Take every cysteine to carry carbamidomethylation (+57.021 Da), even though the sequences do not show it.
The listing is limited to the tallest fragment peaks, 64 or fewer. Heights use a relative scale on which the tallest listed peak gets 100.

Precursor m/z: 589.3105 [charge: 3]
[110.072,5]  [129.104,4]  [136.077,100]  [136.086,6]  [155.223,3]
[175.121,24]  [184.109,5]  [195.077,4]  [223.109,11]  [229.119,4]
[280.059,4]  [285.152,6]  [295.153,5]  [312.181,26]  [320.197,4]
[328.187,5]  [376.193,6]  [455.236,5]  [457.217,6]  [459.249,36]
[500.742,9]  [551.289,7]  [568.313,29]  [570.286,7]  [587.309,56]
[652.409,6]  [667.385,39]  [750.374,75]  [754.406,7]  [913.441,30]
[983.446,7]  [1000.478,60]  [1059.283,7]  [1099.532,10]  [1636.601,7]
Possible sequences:
1. NPKDLVVSYYQFHR (prob. 99%)
Modified residues: none; Elemental formula: C82H120N22O22; Error: +8.4 ppm; Matched intensity: 89%; Protein match: Sulfotransferase 4A1 (SULT4A1, Q9BR01); Organism: Homo sapiens
Fragment assignments:
[110.072,5](imm(H))  [129.104,4](unassigned)  [136.077,100](imm(Y))  [136.086,6](unassigned)  [155.223,3](unassigned)
[175.121,24](y1)  [184.109,5](a2)  [195.077,4](b2-NH3)  [223.109,11](unassigned)  [229.119,4](DL internal)
[280.059,4](unassigned)  [285.152,6](unassigned)  [295.153,5](y2-NH3)  [312.181,26](y2)  [320.197,4](unassigned)
[328.187,5](DLV internal)  [376.193,6](unassigned)  [455.236,5](unassigned)  [457.217,6](y6++)  [459.249,36](y3)
[500.742,9](y7++)  [551.289,7](b5-NH3)  [568.313,29](b5)  [570.286,7](y4-NH3)  [587.309,56](y4)
[652.409,6](PKDLVV internal)  [667.385,39](b6)  [750.374,75](y5)  [754.406,7](unassigned)  [913.441,30](y6)
[983.446,7](y7-NH3)  [1000.478,60](y7)  [1059.283,7](unassigned)  [1099.532,10](y8)  [1636.601,7](unassigned)

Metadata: This one is from Homo sapiens. The peptides result from digestion with trypsin. Fragmentation: HCD.